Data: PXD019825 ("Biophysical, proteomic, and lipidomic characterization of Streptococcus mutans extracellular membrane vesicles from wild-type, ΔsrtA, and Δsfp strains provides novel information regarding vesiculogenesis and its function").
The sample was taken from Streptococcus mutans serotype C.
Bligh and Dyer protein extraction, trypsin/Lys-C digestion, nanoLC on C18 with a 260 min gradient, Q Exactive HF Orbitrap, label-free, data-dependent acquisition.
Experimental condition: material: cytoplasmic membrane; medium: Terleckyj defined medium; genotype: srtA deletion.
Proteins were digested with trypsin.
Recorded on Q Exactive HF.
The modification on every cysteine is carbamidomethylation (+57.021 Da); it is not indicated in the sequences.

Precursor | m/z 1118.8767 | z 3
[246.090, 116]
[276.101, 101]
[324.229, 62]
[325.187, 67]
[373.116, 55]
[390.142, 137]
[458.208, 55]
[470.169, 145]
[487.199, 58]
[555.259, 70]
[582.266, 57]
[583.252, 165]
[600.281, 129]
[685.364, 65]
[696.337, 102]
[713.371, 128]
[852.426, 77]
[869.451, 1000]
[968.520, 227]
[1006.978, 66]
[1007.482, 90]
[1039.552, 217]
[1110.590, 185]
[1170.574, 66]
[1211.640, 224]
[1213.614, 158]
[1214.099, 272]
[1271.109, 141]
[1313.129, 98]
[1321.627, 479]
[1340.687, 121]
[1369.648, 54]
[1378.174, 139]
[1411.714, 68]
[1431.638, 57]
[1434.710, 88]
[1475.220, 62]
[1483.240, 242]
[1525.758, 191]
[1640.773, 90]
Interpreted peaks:
685.364 → y_5
869.451 → y_7 +PS
968.520 → y_8 +V
1039.552 → y_9 +A
1110.590 → y_10 +A
1211.640 → y_11 +T
1340.687 → y_12 +E
1411.714 → y_13 +A
1525.758 → y_14 +N
1640.773 → y_15 +D
1006.978 → y_18++ +RTD
1170.574 → y_21++ +LVN(+0.98)
1214.099 → y_22++ +S
1271.109 → y_23++ +N
1321.627 → y_24++ +T
1378.174 → y_25++ +I
1434.710 → y_26++ +L
1483.240 → y_27++ +P
276.101 → b_3 +SGM
390.142 → b_4 +N
487.199 → b_5 +P
600.281 → b_6 +L
713.371 → b_7 +I
852.426 → y_7-NH3
1313.129 → y_24-NH3++
1369.648 → y_25-NH3++
373.116 → b_4-NH3
470.169 → b_5-NH3
582.266 → b_6-H2O
583.252 → b_6-NH3
696.337 → b_7-NH3
246.090 → internal MN
324.229 → internal PLI
325.187 → internal NPL
1007.482 → y_18++ isotope
Match: SGMNPLITNSLVN(+0.98)RTDDNAETAAVPSYSFIR
Reliability: fairly high
Modifications: deamidation on N13 | Matched intensity: 93% | Bond coverage: 19 of 30 | Precursor neutral mass: 3353.608 Da